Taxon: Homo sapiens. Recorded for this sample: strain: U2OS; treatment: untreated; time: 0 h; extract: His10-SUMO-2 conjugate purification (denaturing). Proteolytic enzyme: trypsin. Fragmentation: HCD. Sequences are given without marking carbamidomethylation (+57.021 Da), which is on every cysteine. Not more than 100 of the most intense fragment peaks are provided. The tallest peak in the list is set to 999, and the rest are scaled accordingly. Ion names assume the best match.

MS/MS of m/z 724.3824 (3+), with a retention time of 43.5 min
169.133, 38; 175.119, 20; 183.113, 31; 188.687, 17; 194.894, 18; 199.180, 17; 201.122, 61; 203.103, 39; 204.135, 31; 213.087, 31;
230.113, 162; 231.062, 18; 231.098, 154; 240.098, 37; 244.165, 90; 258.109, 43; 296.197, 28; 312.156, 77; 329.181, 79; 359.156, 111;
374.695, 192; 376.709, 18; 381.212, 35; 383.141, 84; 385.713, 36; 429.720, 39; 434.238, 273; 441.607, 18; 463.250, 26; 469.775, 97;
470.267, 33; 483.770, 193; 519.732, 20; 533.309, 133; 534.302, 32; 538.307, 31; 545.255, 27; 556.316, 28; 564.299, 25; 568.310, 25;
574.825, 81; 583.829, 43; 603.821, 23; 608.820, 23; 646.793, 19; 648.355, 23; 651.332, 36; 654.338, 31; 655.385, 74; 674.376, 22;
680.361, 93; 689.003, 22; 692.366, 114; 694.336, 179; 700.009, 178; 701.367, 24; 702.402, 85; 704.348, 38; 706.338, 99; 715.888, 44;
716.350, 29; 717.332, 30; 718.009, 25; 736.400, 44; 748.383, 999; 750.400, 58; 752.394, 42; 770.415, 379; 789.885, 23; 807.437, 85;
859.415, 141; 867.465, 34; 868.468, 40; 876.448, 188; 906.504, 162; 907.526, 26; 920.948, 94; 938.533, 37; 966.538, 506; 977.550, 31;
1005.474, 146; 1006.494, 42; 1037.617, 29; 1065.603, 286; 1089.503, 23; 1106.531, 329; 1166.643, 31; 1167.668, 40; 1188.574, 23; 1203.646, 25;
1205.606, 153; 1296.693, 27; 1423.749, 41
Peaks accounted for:
201.122,y2-NH3
203.103,int TE-CO
213.087,int DP
230.113,int SAA
231.098,int TE
240.098,int EQ-H2O
258.109,int EQ
296.197,int PVV
312.156,int VDP
359.156,int TEQ
374.695,y8++
376.709,b7-H2O++
385.713,b7++
429.720,y9-H2O++
434.238,b8++
463.250,y5
483.770,b9++
533.309,b10++
538.307,b5-H2O
545.255,y11-NH3++
556.316,b5
564.299,y6
574.825,b11-H2O++
583.829,b11++
648.355,b12++
651.332,y7
655.385,b6
692.366,y14-H2O++
701.367,y14++
748.383,y8
752.394,b7-H2O
770.415,b7
859.415,y9-NH3
867.465,b8
876.448,y9
966.538,b9
1005.474,y10
1065.603,b10
1089.503,y11-NH3
1106.531,y11
1166.643,b11
1188.574,y12-NH3
1205.606,y12
1423.749,b13
Proposed sequence: SNRVVVDPVVTEQPSTSSAAK [99%]
Chemical formula: C91H155N27O34; Explained intensity: 69%; Organism: Homo sapiens; Order not shown by the fragments: S1-V5, S17-K21